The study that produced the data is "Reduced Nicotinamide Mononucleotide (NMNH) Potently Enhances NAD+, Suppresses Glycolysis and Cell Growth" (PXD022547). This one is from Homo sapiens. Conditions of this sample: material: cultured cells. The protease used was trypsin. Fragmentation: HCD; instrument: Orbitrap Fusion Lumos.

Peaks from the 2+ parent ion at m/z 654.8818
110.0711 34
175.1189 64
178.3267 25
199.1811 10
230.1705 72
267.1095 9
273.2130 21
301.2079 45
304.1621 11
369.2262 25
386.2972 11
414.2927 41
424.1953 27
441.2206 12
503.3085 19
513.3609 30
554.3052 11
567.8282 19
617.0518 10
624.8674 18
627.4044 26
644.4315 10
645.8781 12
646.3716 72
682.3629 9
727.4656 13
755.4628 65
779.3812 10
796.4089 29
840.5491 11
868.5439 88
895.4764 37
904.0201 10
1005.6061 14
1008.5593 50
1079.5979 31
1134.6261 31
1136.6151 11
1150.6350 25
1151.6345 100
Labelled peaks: 175.1189 y1, 304.1621 y2, 441.2206 y3, 554.3052 y4, 682.3629 y5, 796.4089 y6, 895.4764 y7, 1008.5593 y8, 301.2079 b1, 414.2927 b2, 513.3609 b3, 627.4044 b4, 755.4628 b5, 868.5439 b6, 1005.6061 b7, 503.3085 b7^2+, 567.8282 b8^2+, 424.1953 y3-17, 779.3812 y6-17, 273.2130 a1, 386.2972 a2, 727.4656 a5, 840.5491 a6, 645.8781 precursor-18^2+, 646.3716 precursor-17^2+, 267.1095 int HE, 110.0711 immonium H, 230.1705 cleaved tag
Interpretation: (+229.16)-ALVNQLHER (confidence 0.99)
Modifications: a TMT 6/10/11-plex tag on the N-terminus | Molecular formula: C54[13C]4H98N17[15N]O16 | Calculated monoisotopic mass: 1307.7513 Da | Error: -1.7 ppm | Matched intensity: 74% | Bond coverage: 8 of 8 | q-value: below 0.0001 | Organism: Homo sapiens | Neutral mass: 1307.749 Da | Residues whose order the peaks leave open: none